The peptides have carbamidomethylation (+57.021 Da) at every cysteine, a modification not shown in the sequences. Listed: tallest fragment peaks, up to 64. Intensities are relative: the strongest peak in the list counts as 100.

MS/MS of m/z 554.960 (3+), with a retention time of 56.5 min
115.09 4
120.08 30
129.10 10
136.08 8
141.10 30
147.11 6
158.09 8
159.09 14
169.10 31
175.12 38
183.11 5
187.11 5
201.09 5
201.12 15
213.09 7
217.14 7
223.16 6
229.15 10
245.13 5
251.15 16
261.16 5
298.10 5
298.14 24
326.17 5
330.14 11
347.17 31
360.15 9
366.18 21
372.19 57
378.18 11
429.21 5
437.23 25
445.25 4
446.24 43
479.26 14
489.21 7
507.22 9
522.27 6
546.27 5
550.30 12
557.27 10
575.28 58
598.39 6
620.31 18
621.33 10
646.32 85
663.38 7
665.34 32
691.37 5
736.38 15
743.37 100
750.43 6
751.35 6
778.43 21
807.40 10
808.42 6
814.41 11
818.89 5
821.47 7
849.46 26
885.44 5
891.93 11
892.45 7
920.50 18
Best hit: WLHLDIAAPAEVGDR
Match confidence: near certain, 99%
PTMs: none | Backbone bonds with an ion: 10 of 14 | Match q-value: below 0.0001 | Precursor neutral mass: 1661.858 Da | Residues whose order the peaks leave open: W1-H3, L4-D5, G13-D14
Assigned peaks: int. AP-CO (141.10), y1-NH3 (158.09), immonium W (159.09), int. AP (169.10), y1 (175.12), int. AE (201.09), int. LH-CO (223.16), int. LH (251.15), int. PAE (298.14), y3-NH3 (330.14), y3 (347.17), int. HLD (366.18), y7^2 (372.19), y4-NH3 (429.21), b3 (437.23), y4 (446.24), int. LHLD (479.26), y5-H2O (557.27), y5 (575.28), y6 (646.32), b5 (665.34), y7 (743.37), a6 (750.43), b6 (778.43), y8 (814.41), a7 (821.47), b7 (849.46), y9 (885.44), b8 (920.50)

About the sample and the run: The runs appear to be proteomic (1 µg total) injections of what may be sand samples, possibly extracted with acetic acid. They fall into two groups (e1 and e2) with three runs each. The peptides come from proteins digested with trypsin. Fragmentation type: HCD.